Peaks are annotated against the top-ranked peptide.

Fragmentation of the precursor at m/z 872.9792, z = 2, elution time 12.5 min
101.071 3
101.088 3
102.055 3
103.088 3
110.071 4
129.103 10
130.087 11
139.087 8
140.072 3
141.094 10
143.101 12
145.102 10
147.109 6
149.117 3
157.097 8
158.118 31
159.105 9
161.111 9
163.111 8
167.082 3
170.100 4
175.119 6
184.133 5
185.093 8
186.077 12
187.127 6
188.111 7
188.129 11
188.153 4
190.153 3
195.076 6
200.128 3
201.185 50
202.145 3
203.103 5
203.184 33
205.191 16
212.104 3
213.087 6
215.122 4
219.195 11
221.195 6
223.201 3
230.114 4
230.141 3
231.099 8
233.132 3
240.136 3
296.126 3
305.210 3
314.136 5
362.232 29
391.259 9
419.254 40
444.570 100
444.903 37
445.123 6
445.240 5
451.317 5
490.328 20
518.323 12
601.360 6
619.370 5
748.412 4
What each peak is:
| m/z | ion |
|---|---|
| 101.071 | Imm-Q |
| 102.055 | Imm-E |
| 305.210 | tag ion |
| 362.232 | b1 |
| 391.259 | a2 |
| 419.254 | b2 |
| 451.317 | y1 |
| 490.328 | a3 |
| 518.323 | b3 |
| 601.360 | b4-H2O |
| 619.370 | b4 |
| 748.412 | b5 |
Call: [iTRAQ8plex]-GGVTETTQTDK[iTRAQ8plex]
Confidence: 0.99
Formula: C59[13C]14H125N19[15N]2O27 | Calculated mass: 1743.9464 Da | Matched intensity: 20% | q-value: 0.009 | Measured neutral mass: 1743.944 Da

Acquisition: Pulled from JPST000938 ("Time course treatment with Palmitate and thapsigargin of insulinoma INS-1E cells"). Biological source: Rattus rattus. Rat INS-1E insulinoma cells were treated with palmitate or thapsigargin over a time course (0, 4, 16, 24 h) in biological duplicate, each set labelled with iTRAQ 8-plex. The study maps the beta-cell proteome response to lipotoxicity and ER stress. Experimental condition: material: INS-1E insulinoma cells; strain: INS-1E. The protein sample was treated with trypsin for digestion. Mass spectrometer LTQ Orbitrap Velos, fragmentation HCD.